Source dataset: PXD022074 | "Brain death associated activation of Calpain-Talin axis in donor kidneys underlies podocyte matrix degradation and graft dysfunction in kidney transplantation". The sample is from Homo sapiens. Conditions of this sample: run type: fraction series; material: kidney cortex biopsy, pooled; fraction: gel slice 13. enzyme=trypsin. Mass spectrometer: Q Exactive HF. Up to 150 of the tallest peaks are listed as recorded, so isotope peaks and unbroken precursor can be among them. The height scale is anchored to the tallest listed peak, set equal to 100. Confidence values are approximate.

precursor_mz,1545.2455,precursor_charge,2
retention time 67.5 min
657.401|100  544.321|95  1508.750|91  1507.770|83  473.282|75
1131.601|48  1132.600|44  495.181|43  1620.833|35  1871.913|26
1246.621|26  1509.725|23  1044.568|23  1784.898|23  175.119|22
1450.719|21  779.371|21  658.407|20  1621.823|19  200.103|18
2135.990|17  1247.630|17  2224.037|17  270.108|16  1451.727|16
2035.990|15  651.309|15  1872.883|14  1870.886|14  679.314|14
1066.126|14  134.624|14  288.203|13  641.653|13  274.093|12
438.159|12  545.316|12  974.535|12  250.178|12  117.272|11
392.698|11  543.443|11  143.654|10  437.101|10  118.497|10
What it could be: {"AQGPDGGLTASTYSYLGGFDSSSNVLAGQLR": 0.90}
Modified residues: none
Theoretical neutral mass: 3088.4738 Da
Error: +0.9 ppm
Share of listed intensity explained: 63%
Bond coverage: 13 of 30
Order not shown by the fragments: G3-Y15, G18-F19, S22-V25, G28-Q29
Ions assigned: 175.119: y1; 288.203: y2; 473.282: y4; 544.321: y5; 657.401: y6; 1044.568: y10; 1131.601: y11; 1246.621: y12; 1450.719: y14; 1507.770: y15; 1620.833: y16; 1509.725: y30++; 200.103: b2; 679.314: b8-NH3; 779.371: b9-H2O; 270.108: internal GPD; 658.407: y6 13C; 1132.600: y11 13C; 1247.630: y12 13C; 1451.727: y14 13C; 1621.823: y16 13C